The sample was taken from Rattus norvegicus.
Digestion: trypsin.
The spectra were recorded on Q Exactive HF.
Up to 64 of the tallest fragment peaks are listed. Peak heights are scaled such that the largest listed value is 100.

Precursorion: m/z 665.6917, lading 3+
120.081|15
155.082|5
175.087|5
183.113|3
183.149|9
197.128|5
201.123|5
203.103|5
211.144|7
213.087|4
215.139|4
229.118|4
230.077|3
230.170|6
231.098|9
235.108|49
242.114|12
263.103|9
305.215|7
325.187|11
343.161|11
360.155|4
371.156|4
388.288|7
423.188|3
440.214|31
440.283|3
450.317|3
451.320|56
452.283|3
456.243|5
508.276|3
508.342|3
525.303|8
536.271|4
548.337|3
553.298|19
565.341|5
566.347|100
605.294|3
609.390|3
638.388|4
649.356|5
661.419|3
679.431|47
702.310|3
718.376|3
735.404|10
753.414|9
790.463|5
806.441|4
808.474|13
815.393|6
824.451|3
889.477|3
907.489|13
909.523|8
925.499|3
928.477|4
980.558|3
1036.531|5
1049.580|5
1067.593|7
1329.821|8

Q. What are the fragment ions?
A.
451.320 y1 +K[+304.2071]
566.347 y2 +D
679.431 y3 +L
808.474 y4 +E
909.523 y5 +T
980.558 y6 +A
1067.593 y7 +S
263.103 b2 +DF
360.155 b3 +P
702.310 b6 +LND
815.393 b7 +L
928.477 b8 +L
548.337 y2-H2O
661.419 y3-H2O
790.463 y4-H2O
1049.580 y7-H2O
235.108 a2
183.113 internal LS-H2O
183.149 internal PL-CO
201.123 internal LS
203.103 internal TE-CO
211.144 internal PL
213.087 internal TE-H2O
229.118 internal DL
230.077 internal ND
231.098 internal TE
325.187 internal PLN
343.161 internal LND
440.214 internal PLND
456.243 internal LNDL
553.298 internal PLNDL
120.081 imm. F
305.215 tag ion

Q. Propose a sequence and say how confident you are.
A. DFPLNDLLSATELDK[+304.2071]
Reliability: 0.99

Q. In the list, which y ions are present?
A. y1, y2, y3, y4, y5, y6 and y7.